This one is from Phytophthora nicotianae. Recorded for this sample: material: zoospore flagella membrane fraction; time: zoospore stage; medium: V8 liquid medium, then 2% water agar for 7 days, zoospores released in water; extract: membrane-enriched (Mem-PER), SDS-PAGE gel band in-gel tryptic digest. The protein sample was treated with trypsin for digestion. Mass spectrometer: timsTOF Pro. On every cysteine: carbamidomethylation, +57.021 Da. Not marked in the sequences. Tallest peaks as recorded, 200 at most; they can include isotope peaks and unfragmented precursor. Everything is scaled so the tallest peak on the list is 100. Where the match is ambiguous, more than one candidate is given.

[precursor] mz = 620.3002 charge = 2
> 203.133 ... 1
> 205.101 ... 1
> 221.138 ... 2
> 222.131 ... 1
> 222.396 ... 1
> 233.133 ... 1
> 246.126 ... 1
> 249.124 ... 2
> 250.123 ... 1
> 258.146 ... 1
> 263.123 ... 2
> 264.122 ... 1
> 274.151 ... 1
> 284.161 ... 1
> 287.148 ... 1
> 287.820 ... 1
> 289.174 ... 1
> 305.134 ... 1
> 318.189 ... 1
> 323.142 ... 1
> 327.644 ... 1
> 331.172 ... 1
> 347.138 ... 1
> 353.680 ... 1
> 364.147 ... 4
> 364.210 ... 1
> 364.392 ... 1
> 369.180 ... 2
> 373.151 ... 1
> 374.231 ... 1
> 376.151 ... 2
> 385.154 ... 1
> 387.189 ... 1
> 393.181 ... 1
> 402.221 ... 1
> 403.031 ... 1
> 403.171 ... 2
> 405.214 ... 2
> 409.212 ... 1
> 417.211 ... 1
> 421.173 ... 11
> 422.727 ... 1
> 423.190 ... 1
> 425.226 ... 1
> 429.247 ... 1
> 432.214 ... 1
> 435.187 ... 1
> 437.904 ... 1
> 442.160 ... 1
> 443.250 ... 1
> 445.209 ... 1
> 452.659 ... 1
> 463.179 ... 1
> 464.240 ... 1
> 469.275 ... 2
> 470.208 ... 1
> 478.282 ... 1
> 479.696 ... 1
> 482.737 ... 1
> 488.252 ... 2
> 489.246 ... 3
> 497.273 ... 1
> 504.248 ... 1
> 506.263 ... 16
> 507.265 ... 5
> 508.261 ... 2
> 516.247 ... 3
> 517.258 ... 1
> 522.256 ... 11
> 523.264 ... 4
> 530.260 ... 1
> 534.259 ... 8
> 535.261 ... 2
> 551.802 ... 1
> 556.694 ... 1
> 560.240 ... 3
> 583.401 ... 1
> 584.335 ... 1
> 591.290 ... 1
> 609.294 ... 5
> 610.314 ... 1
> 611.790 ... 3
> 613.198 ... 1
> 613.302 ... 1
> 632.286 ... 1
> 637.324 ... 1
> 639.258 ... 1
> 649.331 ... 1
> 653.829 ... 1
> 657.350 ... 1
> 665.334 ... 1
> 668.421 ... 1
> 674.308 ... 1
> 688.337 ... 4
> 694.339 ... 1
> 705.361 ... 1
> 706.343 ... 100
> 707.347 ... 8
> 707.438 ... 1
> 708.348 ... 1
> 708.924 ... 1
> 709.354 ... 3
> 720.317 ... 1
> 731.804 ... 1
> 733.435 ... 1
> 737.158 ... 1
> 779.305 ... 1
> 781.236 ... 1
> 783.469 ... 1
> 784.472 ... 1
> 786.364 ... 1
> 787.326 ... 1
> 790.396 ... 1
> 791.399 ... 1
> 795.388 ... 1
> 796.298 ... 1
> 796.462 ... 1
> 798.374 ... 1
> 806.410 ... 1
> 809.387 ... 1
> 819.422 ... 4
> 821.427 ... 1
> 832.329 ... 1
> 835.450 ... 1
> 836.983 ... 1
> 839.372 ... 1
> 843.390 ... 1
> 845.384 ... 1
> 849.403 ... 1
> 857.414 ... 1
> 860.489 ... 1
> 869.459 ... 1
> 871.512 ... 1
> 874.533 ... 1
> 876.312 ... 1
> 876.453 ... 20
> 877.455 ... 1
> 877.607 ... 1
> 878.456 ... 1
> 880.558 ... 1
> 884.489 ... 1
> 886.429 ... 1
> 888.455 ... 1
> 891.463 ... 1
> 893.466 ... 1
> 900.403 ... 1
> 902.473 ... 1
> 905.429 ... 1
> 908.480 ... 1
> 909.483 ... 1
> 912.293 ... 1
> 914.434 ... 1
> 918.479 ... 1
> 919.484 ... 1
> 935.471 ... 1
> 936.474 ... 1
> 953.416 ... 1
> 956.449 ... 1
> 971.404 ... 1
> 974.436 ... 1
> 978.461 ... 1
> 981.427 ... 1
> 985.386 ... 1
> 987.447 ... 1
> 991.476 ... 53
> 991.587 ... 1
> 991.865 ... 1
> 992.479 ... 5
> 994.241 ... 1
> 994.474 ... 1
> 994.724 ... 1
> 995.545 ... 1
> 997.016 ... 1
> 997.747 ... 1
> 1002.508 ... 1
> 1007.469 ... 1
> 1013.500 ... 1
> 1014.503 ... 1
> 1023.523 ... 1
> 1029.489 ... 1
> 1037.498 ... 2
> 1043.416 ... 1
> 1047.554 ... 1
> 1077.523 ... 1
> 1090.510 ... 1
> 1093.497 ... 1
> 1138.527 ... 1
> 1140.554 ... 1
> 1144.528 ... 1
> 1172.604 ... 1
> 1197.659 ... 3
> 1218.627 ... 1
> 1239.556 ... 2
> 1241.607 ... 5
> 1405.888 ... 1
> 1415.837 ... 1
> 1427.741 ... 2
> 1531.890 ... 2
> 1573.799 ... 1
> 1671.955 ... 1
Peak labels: b2 at 249.124, y6^2 at 353.680, b3 at 364.147, int PYD at 376.151, a4 at 393.181, b4 at 421.173, int PSPY at 445.209, y4-H2O at 504.248, a5 at 506.263, a5 iso1 at 507.265, b5-H2O at 516.247, y4 at 522.256, y4 iso1 at 523.264, b5 at 534.259, b5 iso1 at 535.261, int PSPYD at 560.240, y5-H2O at 591.290, y5 at 609.294, p-NH3^2 at 611.790, b6-H2O at 613.302, y6-H2O at 688.337, y6 at 706.343, y6 iso1 at 707.347, y6 iso2 at 708.348, y7 at 819.422, y8 at 876.453, y8 iso1 at 877.455, y8 iso2 at 878.456, y9-NH3 at 974.436, b9 at 978.461, y9 at 991.476, y9 iso1 at 992.479, b10 at 1093.497, y10 at 1138.527
ID: TFDGIPSPYDK
ID confidence: 99%
Mods: none; Theoretical neutral mass: 1238.5819 Da; Cleavages seen: 9 of 10; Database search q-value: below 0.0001; Source protein: Ribosomal protein L13 (AM587_10011751, W2JUG3); Residues: 104-114; Organism: Phytophthora nicotianae; Stretches of unproven order: P8-Y9